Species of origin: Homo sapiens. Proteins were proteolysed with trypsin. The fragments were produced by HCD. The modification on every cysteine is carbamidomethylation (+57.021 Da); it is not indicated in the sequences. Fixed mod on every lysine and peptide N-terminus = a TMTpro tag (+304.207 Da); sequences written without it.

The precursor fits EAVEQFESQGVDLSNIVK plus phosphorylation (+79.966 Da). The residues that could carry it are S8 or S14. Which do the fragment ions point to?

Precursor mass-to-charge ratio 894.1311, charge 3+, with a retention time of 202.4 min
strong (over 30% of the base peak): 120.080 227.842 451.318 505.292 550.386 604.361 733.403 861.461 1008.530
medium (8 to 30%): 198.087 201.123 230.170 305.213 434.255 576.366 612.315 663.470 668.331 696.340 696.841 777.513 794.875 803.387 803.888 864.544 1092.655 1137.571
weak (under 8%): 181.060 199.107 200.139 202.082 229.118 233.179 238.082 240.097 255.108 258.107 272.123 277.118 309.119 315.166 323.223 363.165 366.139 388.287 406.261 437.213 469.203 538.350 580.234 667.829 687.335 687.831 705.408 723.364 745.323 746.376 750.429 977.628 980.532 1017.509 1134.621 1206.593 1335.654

y5 at 864.544, y6 at 977.628 and y7 at 1092.655 can be matched with the modification on S8, but not with it on S14. The site turns out to be S8: EAVEQFES[Phospho]QGVDLSNIVK.

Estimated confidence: 0.99
Labelled peaks:
451.318	y1
550.386	y2
663.470	y3
777.513	y4
864.544	y5
977.628	y6
1092.655	y7
434.255	b1
505.292	b2
604.361	b3
733.403	b4
861.461	b5
1008.530	b6
1137.571	b7
1206.593	b8-H3PO4
406.261	a1
576.366	a3
705.408	a4
980.532	a6
201.123	LS internal
202.082	SN internal
229.118	VE internal
240.097	EQ-H2O internal
258.107	EQ internal
272.123	GVD internal
277.118	FE internal
315.166	LSN internal
120.080	Imm-F
305.213	cleaved tag